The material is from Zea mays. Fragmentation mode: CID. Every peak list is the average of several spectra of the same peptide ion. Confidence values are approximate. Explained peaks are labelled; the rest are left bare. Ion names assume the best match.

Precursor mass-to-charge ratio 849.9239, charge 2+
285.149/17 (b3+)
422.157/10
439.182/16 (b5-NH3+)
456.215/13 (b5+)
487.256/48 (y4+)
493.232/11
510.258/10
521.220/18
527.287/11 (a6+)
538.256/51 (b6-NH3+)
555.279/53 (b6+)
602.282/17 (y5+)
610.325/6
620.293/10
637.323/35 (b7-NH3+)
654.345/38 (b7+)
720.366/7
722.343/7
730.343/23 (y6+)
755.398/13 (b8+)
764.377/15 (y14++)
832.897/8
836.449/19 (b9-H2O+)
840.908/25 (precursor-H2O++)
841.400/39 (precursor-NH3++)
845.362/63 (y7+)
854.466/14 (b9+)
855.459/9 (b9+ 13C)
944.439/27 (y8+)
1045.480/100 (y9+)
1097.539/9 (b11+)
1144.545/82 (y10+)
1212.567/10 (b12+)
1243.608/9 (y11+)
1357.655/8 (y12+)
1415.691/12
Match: NGIGNVVTVDQDPNTR [0.99]
Modifications: none | Elemental formula: C69H115N23O27 | Calculated monoisotopic mass: 1697.8333 Da | Explained intensity: 89%